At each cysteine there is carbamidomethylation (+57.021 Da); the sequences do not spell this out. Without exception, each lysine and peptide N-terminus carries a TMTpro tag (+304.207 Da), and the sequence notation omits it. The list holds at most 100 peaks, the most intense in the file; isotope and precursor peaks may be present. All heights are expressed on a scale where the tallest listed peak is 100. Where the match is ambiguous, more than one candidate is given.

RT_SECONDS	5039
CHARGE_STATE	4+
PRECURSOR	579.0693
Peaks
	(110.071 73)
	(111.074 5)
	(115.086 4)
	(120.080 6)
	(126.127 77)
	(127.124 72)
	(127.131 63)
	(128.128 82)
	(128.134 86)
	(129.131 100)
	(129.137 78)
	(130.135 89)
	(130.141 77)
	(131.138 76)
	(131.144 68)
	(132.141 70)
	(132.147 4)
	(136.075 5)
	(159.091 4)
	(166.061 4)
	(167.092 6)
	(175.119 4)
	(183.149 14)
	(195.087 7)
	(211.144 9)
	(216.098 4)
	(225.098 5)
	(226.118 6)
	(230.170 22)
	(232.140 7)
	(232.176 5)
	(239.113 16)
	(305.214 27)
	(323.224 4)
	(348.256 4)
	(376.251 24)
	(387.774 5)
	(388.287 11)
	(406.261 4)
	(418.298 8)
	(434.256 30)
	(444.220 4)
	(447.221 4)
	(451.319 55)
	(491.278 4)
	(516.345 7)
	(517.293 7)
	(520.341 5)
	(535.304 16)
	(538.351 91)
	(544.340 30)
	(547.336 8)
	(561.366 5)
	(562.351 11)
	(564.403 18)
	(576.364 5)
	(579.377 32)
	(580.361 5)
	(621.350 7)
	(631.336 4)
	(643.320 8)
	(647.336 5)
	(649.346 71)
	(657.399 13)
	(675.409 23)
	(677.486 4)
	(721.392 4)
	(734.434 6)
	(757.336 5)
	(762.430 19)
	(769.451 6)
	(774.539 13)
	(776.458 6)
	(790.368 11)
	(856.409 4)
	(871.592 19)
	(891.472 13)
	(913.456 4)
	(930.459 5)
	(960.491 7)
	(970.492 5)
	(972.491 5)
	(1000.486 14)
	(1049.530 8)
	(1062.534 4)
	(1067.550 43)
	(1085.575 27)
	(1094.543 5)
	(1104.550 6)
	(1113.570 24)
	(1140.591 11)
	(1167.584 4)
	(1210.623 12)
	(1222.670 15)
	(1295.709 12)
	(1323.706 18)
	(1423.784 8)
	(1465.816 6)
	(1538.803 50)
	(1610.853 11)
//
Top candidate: ETNLESLPLVDTHSK + a sodium ion in place of a proton (+21.982 Da) (site open)
Est. probability: 0.90
Protein match: Vimentin (Vim, P20152)
Position in protein: 425-439
Neutral mass: 2312.248 Da
Annotation:
y1 +K 451.319
y2 +S 538.351
y3 +H 675.409
y4 +T 776.458
b1 +E 434.256
b2 +T 535.304
b3 +N 649.346
b4 +L 762.430
b5 +E(na) 913.456
b6 +S 1000.486
b7 +L 1113.570
b8 +P 1210.623
b9 +L 1323.706
y2-H2O 520.341
y3-H2O 657.399
b2-H2O 517.293
b3-H2O 631.336
a1 406.261
a3 621.350
a4 734.434
a6 972.491
a7 1085.575
a9 1295.709
internal-LP-CO 183.149
internal-LP 211.144
internal-TN 216.098
internal-HS 225.098
internal-TH 239.113
immonium H 110.071
tag ion 305.214
tag reporter 126.127
tag reporter 127.124
tag reporter 127.131
tag reporter 128.128
tag reporter 128.134
tag reporter 129.131
tag reporter 129.137
tag reporter 130.135
tag reporter 130.141
tag reporter 131.138
tag reporter 131.144
tag reporter 132.141
tag reporter 132.147
immonium H M+1 111.074

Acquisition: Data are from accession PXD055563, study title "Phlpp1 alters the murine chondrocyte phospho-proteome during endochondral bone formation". Organism: Mus musculus. Recorded for this sample: material: chondrocytes; extract: total protein (unenriched); fraction: 12. Digest: trypsin. The peptides were measured on Orbitrap Fusion Lumos.